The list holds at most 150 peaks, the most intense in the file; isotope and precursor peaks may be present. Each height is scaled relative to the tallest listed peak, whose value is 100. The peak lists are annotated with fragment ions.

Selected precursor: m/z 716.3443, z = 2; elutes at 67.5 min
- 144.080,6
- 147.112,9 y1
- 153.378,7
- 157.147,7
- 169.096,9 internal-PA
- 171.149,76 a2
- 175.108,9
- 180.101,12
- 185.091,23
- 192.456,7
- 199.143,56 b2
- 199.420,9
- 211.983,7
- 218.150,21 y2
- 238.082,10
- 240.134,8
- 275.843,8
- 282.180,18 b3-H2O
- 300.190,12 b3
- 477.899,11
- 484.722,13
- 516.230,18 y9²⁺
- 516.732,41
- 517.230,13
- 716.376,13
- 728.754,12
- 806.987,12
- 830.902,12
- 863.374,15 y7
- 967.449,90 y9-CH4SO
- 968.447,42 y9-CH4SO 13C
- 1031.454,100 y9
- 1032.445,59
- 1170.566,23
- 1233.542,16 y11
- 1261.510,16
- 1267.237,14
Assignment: VVTTPAYM[Oxidation]YGDAK (0.99)
PTMs: oxidation on M8 | Calculated monoisotopic mass: 1430.6752 Da | Mass error: -0.8 ppm | Share of listed intensity explained: 58% | Backbone bonds with an ion: 6 of 12 | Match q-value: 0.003 | Organism: Bdellovibrio bacteriovorus | Precursor neutral mass: 1430.674 Da | Order not fixed by the main ion series: P5-A6, Y7-D11

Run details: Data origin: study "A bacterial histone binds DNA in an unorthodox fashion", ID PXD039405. Experimental condition: organism: Bdellovibrio bacteriovorus; material: cells; extract: whole cell extract; method: Q Exactive, HCD, 120 min gradient. The peptides come from proteins digested with trypsin. Peptides were fragmented with HCD.